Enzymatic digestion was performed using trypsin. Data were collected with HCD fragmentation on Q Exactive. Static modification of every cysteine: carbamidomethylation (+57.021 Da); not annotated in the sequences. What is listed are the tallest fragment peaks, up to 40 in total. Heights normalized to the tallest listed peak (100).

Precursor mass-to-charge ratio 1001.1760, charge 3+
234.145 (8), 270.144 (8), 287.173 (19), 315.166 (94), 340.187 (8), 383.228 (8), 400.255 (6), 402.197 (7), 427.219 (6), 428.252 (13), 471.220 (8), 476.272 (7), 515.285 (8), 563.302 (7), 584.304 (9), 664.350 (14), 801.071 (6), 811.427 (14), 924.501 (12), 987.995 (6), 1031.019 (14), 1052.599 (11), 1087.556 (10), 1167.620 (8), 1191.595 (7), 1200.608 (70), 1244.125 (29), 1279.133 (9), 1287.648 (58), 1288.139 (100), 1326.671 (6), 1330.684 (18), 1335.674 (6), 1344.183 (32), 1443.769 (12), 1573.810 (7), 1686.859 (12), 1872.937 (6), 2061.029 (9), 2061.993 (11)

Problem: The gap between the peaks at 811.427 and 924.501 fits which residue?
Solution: Gap: 113.074 | Match: leucine or isoleucine (L/I) | Residue mass: 113.084

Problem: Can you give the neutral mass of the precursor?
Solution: M = (m/z − 1.00728) × 3 = 3000.506 Da.

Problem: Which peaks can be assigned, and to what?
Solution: 234.145 (y2 +SK); 476.272 (y4 +LE); 563.302 (y5 +S); 664.350 (y6 +T); 811.427 (y7 +F); 924.501 (y8 +L); 1052.599 (y9 +K); 1167.620 (y10 +D); 1330.684 (y11 +Y); 1443.769 (y12 +I); 1686.859 (y14 +NE); 1872.937 (y15 +W); 2061.029 (y17 +ST); 1031.019 (y17^2); 1087.556 (y18^2 +I); 1200.608 (y20^2 +PE); 1244.125 (y21^2 +S); 1287.648 (y22^2 +S); 1344.183 (y23^2 +L); 315.166 (b3 +SNI); 428.252 (b4 +L); 515.285 (b5 +S); 1191.595 (y20-H2O^2); 1279.133 (y22-NH3^2); 1335.674 (y23-NH3^2); 584.304 (b6-H2O); 287.173 (a3); 400.255 (a4); 340.187 (int PEI); 427.219 (int SPEI); 1288.139 (y22^2 M+1)

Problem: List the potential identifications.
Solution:
1. SNILSSPEISTWNEIYDKLFTSLESK (prob. 0.99)

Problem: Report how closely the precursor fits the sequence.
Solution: +3.1 ppm, based on a calculated m/z of 1001.1729.

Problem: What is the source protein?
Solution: Deadenylation-dependent mRNA-decapping factor PAT1 (PAT1, P25644), residues 651 to 676.